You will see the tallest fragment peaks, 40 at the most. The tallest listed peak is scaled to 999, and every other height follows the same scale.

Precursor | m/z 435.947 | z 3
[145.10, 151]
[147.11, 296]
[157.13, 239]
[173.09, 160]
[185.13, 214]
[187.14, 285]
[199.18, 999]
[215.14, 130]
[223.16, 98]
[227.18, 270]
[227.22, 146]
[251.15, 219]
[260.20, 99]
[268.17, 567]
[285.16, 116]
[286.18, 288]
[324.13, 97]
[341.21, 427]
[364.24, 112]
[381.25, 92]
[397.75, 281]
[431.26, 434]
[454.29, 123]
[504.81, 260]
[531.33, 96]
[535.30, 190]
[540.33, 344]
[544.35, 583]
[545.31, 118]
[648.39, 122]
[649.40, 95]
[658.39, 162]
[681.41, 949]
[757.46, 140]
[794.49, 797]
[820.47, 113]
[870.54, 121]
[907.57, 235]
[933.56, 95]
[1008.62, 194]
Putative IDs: {"ILATILHLGNLK": 0.99}
Theoretical neutral mass: 1304.8180 Da
Intensity explained: 87%
Backbone bonds with an ion: 9 of 11
Protein's organism: Danio rerio
Stretches of unproven order: G9-N10
Peak identities:
[145.10, 151] AT-28 internal
[147.11, 296] y1
[157.13, 239] LA-28 internal
[173.09, 160] AT internal
[185.13, 214] LA internal
[187.14, 285] TI-28 internal
[199.18, 999] a2
[215.14, 130] TI internal
[223.16, 98] LH-28 internal
[227.18, 270] b2
[227.22, 146] ?
[251.15, 219] LH internal
[260.20, 99] y2
[268.17, 567] LAT-18 internal
[285.16, 116] LGN internal
[286.18, 288] LAT internal
[324.13, 97] ?
[341.21, 427] y6(2+)
[364.24, 112] ILH internal
[381.25, 92] b4-18
[397.75, 281] y7(2+)
[431.26, 434] y4
[454.29, 123] y8(2+)
[504.81, 260] y9(2+)
[531.33, 96] y10-18(2+)
[535.30, 190] ?
[540.33, 344] y10(2+)
[544.35, 583] y5
[545.31, 118] ?
[648.39, 122] ?
[649.40, 95] ?
[658.39, 162] ?
[681.41, 949] y6
[757.46, 140] ?
[794.49, 797] y7
[820.47, 113] ?
[870.54, 121] ?
[907.57, 235] y8
[933.56, 95] ?
[1008.62, 194] y9

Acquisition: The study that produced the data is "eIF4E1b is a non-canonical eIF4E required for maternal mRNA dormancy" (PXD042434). Sample species: Danio rerio. Proteins were cut into peptides with trypsin. Fragmentation type: HCD.